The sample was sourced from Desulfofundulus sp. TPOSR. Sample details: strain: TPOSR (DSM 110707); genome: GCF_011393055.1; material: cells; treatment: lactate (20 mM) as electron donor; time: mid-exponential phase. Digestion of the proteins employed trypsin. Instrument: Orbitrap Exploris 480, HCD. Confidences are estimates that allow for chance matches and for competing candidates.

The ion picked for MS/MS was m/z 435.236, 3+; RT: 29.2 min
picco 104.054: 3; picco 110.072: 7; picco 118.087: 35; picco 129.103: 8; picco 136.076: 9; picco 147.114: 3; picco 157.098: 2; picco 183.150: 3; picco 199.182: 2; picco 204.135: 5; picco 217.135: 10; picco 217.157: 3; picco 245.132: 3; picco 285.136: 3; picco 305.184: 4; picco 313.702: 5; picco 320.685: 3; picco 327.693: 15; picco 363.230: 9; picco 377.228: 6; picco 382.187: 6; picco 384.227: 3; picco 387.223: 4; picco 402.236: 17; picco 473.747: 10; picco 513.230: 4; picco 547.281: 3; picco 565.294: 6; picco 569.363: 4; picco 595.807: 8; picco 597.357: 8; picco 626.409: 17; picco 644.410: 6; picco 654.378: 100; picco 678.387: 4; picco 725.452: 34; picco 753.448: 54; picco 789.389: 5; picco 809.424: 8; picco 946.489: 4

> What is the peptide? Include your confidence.
LPFHMLYPTGK
Assignment confidence: almost certain, 99%

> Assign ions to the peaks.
[(104.054, "imm(M)"), (110.072, "imm(H)"), (129.103, "y1-H2O+"), (136.076, "imm(Y)"), (147.114, "y1+"), (183.150, "a2+"), (204.135, "y2+"), (305.184, "y3+"), (382.187, "int(PFH)"), (384.227, "y4-H2O+"), (402.236, "y4+"), (473.747, "y8++"), (513.230, "int(PFHM)"), (547.281, "y9++"), (565.294, "y5+"), (595.807, "y10++"), (678.387, "y6+"), (809.424, "y7+"), (946.489, "y8+")]

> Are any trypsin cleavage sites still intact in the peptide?
It has none.

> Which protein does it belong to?
Quinate 5-dehydrogenase (GFC01_02290, A0A6N7IN98, Desulfofundulus thermobenzoicus), residues 176 to 186 (not unique: other genes encoding it, 1).